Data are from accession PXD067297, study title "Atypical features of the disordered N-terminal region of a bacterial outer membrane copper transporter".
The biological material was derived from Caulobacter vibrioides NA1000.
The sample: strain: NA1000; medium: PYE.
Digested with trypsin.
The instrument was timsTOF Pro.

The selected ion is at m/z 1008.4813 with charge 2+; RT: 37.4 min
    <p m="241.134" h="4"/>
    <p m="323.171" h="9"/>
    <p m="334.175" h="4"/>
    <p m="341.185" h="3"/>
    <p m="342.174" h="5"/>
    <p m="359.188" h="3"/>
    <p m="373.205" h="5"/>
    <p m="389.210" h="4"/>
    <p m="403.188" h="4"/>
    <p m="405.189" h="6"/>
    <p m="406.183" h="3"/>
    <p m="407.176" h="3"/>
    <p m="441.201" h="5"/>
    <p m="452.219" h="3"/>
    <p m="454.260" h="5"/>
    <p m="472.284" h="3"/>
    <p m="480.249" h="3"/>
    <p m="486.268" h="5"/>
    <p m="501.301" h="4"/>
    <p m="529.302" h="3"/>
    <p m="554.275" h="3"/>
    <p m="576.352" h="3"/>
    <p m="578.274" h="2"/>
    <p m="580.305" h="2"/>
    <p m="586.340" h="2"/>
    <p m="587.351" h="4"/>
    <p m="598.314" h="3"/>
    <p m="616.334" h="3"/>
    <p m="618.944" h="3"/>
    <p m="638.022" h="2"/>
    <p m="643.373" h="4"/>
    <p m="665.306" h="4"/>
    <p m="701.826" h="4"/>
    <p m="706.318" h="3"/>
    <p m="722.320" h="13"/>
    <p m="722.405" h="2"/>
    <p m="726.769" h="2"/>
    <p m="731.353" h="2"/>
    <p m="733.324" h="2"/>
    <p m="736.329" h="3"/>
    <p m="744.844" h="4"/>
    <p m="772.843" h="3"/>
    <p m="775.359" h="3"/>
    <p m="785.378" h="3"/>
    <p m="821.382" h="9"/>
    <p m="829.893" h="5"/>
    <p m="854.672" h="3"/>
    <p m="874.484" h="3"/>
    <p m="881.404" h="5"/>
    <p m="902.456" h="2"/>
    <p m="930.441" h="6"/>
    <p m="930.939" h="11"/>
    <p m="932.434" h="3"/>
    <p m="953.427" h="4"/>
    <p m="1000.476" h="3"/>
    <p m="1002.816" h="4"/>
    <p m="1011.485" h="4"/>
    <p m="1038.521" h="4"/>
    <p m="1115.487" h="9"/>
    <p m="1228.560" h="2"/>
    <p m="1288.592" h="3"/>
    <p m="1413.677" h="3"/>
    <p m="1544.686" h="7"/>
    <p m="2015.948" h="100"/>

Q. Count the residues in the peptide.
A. Number of residues: 20.

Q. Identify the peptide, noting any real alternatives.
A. GVTTIGSDGLYMVGSHVAHD (high)

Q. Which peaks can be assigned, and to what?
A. 441.201: y4 | 578.274: y5 +H | 665.306: y6 +S | 722.320: y7 +G | 821.382: y8 +V | 1115.487: y10 +YM | 1228.560: y11 +L | 1544.686: y15 | 772.843: y15++ | 930.441: y18++ +TTI | 359.188: b4 | 472.284: b5 +I | 529.302: b6 +G | 616.334: b7 +S | 731.353: b8 +D | 341.185: b4-H2O | 454.260: b5-H2O | 598.314: b7-H2O | 501.301: a6 | 2015.948: prec | 334.175: internal-GLY | 373.205: internal-TTIG | 930.939: y18++ iso1

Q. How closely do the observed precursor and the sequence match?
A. The calculated value is m/z 1008.4782, and the resulting error is +3.1 ppm.

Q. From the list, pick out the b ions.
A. b4, b5, b6, b7 and b8.